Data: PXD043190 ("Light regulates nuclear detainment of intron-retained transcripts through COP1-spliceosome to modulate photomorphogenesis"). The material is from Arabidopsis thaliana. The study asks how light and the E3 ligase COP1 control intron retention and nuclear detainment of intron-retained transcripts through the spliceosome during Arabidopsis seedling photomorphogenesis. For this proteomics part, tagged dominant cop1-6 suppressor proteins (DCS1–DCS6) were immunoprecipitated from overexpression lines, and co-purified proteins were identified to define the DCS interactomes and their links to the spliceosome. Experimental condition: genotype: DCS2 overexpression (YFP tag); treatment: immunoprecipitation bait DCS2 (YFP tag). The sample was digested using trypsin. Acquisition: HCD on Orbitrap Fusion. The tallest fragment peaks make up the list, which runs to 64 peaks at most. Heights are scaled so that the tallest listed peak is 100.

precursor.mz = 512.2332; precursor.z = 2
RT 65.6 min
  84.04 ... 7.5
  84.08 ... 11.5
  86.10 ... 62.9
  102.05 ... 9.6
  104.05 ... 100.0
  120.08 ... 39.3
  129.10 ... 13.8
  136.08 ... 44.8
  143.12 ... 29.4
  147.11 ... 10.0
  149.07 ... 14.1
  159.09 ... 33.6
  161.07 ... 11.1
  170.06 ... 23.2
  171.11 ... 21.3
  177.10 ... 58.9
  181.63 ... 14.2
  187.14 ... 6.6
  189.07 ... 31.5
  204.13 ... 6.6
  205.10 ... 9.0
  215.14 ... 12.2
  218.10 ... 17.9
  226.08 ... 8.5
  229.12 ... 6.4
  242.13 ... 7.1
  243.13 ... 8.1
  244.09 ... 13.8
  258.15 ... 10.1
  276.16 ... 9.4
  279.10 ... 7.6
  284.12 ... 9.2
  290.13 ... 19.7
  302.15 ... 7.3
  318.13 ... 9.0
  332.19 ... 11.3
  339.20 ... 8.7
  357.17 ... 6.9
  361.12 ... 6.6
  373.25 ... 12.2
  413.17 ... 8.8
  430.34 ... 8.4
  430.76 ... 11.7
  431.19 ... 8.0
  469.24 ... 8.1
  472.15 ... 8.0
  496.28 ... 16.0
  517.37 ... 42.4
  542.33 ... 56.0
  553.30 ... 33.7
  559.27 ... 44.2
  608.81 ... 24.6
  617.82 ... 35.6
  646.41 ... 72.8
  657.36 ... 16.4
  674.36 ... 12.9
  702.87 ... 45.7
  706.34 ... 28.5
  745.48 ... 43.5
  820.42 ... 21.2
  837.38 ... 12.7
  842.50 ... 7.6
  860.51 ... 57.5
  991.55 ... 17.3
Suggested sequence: WMFPADEK
Chance of being right: 98%
PTMs: none | Calculated monoisotopic mass: 1022.4532 Da | Error: -1.3 ppm | Share of listed intensity explained: 28% | Bond coverage: 5 of 7 | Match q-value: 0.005 | Neutral mass: 1022.452 Da | Order not shown by the fragments: P4-D6
Ion assignments:
- 84.04: imm E-H2O
- 84.08: imm K-NH3
- 102.05: imm E
- 104.05: imm M
- 120.08: imm F
- 129.10: y1-H2O+
- 147.11: y1+
- 159.09: imm W
- 258.15: y2-H2O+
- 276.16: y2+
- 284.12: internal PAD
- 290.13: a2+
- 318.13: b2+
- 413.17: internal PADE
- 431.19: internal FPAD
- 559.27: y5+
- 706.34: y6+
- 837.38: y7+